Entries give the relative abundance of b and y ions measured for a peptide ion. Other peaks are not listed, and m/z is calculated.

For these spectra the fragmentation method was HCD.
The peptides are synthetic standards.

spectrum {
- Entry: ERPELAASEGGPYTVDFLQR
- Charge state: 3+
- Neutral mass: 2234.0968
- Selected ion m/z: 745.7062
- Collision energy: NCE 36
       m/z        int annotation
   175.119       38.0         y1
   286.151       36.0         b2
   303.178       19.0         y2
   339.682        2.0       y5²⁺
   348.687        8.0       b6²⁺
   383.204        2.0         b3
   384.206        7.0       b7²⁺
   389.216        3.0       y6²⁺
   416.262       19.0         y3
   427.722        4.0       b8²⁺
   512.246       29.0         b4
   520.754        4.0      b10²⁺
   563.330       99.0         y4
   569.798        6.0       y9²⁺
   597.791        1.0      b12²⁺
   625.330       29.0         b5
   678.357       95.0         y5
   696.367       50.0         b6
   767.405       49.0         b7
   777.425       67.0         y6
   854.437       21.0         b8
   862.436        2.0      y16²⁺
   878.473      100.0         y7
   983.479       21.0         b9
  1040.501       21.0        b10
  1041.536       47.0         y8
  1053.534        3.0      y19²⁺
  1097.522       70.0        b11
  1138.589       29.0         y9
  1195.611       10.0        y10
  1252.632       18.0        y11
  1357.638        2.0        b13
  1381.675        1.0        y12
  1468.707        2.0        y13
  1539.744        1.0        y14
}

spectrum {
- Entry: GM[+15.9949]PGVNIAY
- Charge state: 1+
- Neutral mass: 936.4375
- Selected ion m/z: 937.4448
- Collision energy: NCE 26
       m/z        int annotation
   205.064        2.0         b2
   359.138        3.0         b4
   458.207       17.0         b5
   480.245        3.0         y4
   572.250        8.0         b6
   685.334       34.0         b7
   733.388      100.0         y7
   756.371       16.0         b8
}

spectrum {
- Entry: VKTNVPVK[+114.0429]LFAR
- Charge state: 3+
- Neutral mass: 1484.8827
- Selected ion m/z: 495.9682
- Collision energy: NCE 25
       m/z        int annotation
   175.119       11.0         y1
   228.171       11.0         b2
   246.156       12.0         y2
   253.658        3.0       y4²⁺
   320.195       10.0       b6²⁺
   374.727       24.0       y5²⁺
   393.224       37.0         y3
   443.261       10.0         b4
   472.787      100.0       y7²⁺
   490.798       16.0       b8²⁺
   506.309       65.0         y4
   522.322        8.0       y8²⁺
   542.330       37.0         b5
   547.340        6.0       b9²⁺
   620.874        2.0      b10²⁺
   629.867       27.0      y10²⁺
   639.382        7.0         b6
   693.914       16.0      y11²⁺
   738.451       16.0         b7
   748.446       38.0         y5
   847.515        8.0         y6
   944.568       29.0         y7
}

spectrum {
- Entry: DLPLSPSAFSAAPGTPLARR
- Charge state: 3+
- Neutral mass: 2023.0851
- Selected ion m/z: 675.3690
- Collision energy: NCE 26
       m/z        int annotation
   175.119        2.6         y1
   229.118       12.8         b2
   326.171       10.3         b3
   439.255        5.1         b4
   526.287        7.7         b5
   622.349        5.1      y12²⁺
   701.383        5.1      y14²⁺
   749.910      100.0      y15²⁺
   793.426       79.5      y16²⁺
   849.968       23.1      y17²⁺
   898.494       64.1      y18²⁺
}

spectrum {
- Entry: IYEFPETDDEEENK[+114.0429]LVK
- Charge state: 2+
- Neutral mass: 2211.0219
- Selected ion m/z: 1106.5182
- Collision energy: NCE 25
       m/z        int annotation
   147.113        3.0         y1
   246.181        4.0         y2
   277.155       25.0         b2
   359.265        3.0         y3
   406.197       55.0         b3
   553.266       16.0         b4
   601.403        2.0         y4
   650.318        2.0         b5
   715.446        5.0         y5
   779.361        4.0         b6
   830.389      100.0      y13²⁺
   844.489        4.0         y6
   903.923       63.0      y14²⁺
   968.445       17.0      y15²⁺
   973.531        4.0         y7
  1033.465        3.0      b16²⁺
  1049.976       12.0      y16²⁺
  1102.574        6.0         y8
  1217.601        8.0         y9
  1332.628       10.0        y10
  1433.675       11.0        y11
  1562.718        6.0        y12
  1659.771       69.0        y13
  1806.839        4.0        y14
}

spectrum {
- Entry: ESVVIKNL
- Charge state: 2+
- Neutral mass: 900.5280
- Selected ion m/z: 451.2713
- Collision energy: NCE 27
       m/z        int annotation
   132.102       86.0         y1
   217.082       19.0         b2
   246.145       22.0         y2
   316.150       13.0         b3
   374.240       99.0         y3
   487.324      100.0         y4
   586.392       66.0         y5
   685.461       18.0         y6
   770.441       11.0         b7
   772.493       10.0         y7
}

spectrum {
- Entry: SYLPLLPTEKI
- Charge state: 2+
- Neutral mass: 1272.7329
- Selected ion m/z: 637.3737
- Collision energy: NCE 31
       m/z        int annotation
   251.103      100.0         b2
   364.187       15.0         b3
   455.784       33.0       y8²⁺
   461.239        5.0         b4
   490.287        2.0         y4
   512.326        6.0       y9²⁺
   574.324        8.0         b5
   587.340       90.0         y5
   687.408        7.0         b6
   700.424       30.0         y6
   813.508        8.0         y7
   910.561       72.0         y8
  1023.645        5.0         y9
}

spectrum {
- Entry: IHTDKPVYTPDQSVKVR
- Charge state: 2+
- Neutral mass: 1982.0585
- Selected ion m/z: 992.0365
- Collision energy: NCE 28
       m/z        int annotation
   175.119        8.0         y1
   251.150       51.0         b2
   274.187        3.0         y2
   352.198       23.0         b3
   402.282        3.0         y3
   467.225       32.0         b4
   588.383        2.0         y5
   595.320       48.0         b5
   692.373        3.0         b6
   694.880        6.0      y12²⁺
   716.441       26.0         y6
   758.928       22.0      y13²⁺
   791.441       10.0         b7
   816.441        4.0      y14²⁺
   866.965       30.0      y15²⁺
   928.521       28.0         y8
   935.495       23.0      y16²⁺
   954.504       10.0         b8
  1029.569       19.0         y9
  1055.552       11.0         b9
  1192.632       18.0        y10
  1267.632        9.0        b11
  1291.700        5.0        y11
  1388.753      100.0        y12
  1516.848       13.0        y13
  1631.875        5.0        y14
  1732.923        6.0        y15
}